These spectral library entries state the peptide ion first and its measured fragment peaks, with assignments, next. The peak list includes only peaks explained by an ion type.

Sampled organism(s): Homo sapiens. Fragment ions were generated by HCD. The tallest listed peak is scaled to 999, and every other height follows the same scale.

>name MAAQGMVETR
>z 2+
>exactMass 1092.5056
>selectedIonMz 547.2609
|| m/z || Rel. Int. || assignment ||
|| 84.045 || 222 || imm E-H2O ||
|| 101.071 || 460 || imm Q ||
|| 104.053 || 978 || imm M ||
|| 175.090 || 630 || a2 ||
|| 175.119 || 612 || y1 ||
|| 203.084 || 918 || b2 ||
|| 271.141 || 105 || int AAQ ||
|| 274.121 || 242 || b3 ||
|| 276.167 || 258 || y2 ||
|| 401.697 || 114 || y7-H2O(2+) ||
|| 405.208 || 99 || y3 ||
|| 504.282 || 127 || y4 ||
|| 635.319 || 81 || y5 ||
|| 692.339 || 999 || y6 ||
|| 803.377 || 94 || y7-NH3 ||
|| 820.395 || 145 || y7 ||
|| 891.432 || 541 || y8 ||
|| 962.467 || 230 || y9 ||
//
Confidence in the match: confident

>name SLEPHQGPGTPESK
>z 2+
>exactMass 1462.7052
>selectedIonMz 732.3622
|| m/z || Rel. Int. || assignment ||
|| 110.071 || 418 || imm H ||
|| 129.102 || 567 || y1-H2O ||
|| 130.086 || 70 || y1-NH3 ||
|| 147.113 || 228 || y1 ||
|| 173.129 || 589 || a2 ||
|| 201.124 || 329 || b2 ||
|| 207.124 || 79 || int PH-CO ||
|| 227.101 || 62 || int EP ||
|| 234.146 || 467 || y2 ||
|| 235.119 || 517 || int PH ||
|| 266.126 || 76 || int HQ ||
|| 314.134 || 72 || int PES ||
|| 363.180 || 184 || int PHQ ||
|| 442.234 || 58 || y4-H2O ||
|| 460.241 || 715 || y4 ||
|| 519.256 || 248 || y10(2+) ||
|| 564.277 || 163 || b5 ||
|| 567.781 || 999 || y11(2+) ||
|| 623.294 || 86 || y12-H2O(2+) ||
|| 623.794 || 162 || y12-NH3(2+) ||
|| 692.336 || 95 || b6 ||
|| 715.363 || 180 || y7 ||
|| 723.357 || 77 || prec-H2O(2+) ||
|| 723.842 || 236 || prec-NH3(2+) ||
|| 749.353 || 60 || b7 ||
|| 772.383 || 487 || y8 ||
|| 882.422 || 59 || y9-H2O ||
|| 883.415 || 203 || y9-NH3 ||
|| 900.441 || 93 || y9 ||
|| 1004.470 || 154 || b10 ||
|| 1037.489 || 79 || y10 ||
|| 1134.550 || 219 || y11 ||
|| 1230.567 || 61 || b12 ||
//
Confidence in the match: confident